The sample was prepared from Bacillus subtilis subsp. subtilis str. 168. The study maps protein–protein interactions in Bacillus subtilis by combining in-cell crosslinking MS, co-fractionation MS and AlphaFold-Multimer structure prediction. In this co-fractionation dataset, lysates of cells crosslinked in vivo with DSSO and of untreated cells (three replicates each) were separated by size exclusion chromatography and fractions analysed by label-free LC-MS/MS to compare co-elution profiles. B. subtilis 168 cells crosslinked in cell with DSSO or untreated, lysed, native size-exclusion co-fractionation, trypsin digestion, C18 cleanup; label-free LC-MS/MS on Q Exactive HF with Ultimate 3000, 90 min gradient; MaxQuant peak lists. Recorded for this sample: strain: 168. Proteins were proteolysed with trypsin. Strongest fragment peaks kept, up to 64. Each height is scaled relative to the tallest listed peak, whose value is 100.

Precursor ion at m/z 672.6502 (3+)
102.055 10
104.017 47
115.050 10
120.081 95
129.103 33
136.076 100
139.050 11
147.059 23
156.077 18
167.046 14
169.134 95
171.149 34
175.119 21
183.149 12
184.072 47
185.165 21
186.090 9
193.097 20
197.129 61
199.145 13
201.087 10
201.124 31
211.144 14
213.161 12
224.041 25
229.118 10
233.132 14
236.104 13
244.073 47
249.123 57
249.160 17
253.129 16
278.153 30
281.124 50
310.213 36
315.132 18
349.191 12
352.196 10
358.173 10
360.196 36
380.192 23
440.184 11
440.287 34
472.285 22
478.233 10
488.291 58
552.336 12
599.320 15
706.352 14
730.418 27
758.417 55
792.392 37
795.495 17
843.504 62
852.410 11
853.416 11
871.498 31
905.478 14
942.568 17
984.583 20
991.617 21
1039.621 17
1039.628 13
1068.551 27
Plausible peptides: {"VVSNQSVGYDNFDIEAMK": 0.90}
Elemental formula: C87H134N22O31S; Precursor mass error: -0.9 ppm; Explained intensity: 21%; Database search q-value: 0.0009; Precursor neutral mass: 2014.929 Da
Matched peaks: y2 +MK = 278.15, y3 +A = 349.19, y4 +E = 478.23, y6 +DI = 706.35, y7 +F = 853.42, b2 +VV = 199.15, y1-H2O = 129.10, a2 = 171.15, immonium E = 102.06, immonium F = 120.08, immonium Y = 136.08